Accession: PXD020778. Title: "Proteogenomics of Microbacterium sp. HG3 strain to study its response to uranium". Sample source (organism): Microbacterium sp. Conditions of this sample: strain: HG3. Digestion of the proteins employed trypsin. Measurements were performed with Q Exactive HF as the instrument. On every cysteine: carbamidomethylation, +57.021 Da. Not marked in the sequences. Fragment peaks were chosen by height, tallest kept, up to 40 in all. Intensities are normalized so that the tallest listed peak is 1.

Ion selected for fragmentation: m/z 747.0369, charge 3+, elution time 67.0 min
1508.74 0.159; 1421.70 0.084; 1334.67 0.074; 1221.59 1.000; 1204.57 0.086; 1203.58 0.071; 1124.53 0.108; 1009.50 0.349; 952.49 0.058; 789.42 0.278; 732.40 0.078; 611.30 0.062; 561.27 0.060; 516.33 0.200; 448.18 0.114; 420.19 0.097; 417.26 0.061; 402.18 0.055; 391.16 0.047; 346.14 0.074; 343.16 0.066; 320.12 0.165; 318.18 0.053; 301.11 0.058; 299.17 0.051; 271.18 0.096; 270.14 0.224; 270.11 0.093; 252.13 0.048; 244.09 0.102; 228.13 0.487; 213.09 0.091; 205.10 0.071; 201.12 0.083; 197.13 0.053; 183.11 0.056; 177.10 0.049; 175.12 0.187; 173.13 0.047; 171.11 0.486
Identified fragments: [(171.11, "b2"), (173.13, "int. IS-CO"), (175.12, "y1"), (177.10, "int. GF-CO"), (183.11, "int. IS-H2O"), (201.12, "int. IS"), (205.10, "int. GF"), (213.09, "int. PD"), (228.13, "b3"), (244.09, "int. GAD"), (270.11, "int. PDG"), (271.18, "a4"), (299.17, "b4"), (301.11, "int. GADG"), (318.18, "int. GFI"), (320.12, "int. DGF"), (343.16, "int. VGAD"), (391.16, "int. ADGF"), (417.26, "y3"), (516.33, "y4"), (611.30, "y11++"), (732.40, "y6"), (789.42, "y7"), (952.49, "y8"), (1009.50, "y9"), (1124.53, "y10"), (1203.58, "y11-H2O"), (1204.57, "y11-NH3"), (1221.59, "y11"), (1334.67, "y12"), (1421.70, "y13"), (1508.74, "y14")]
Peptide: AVGADGFISSLPDGYGTDVNKR
Certainty: confident
Mods: none | Molecular formula: C97H151N27O34 | Calculated mass: 2238.0917 Da | Precursor mass error: -1.3 ppm | Matched intensity: 87% | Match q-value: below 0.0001 | Observed mass: 2238.089 Da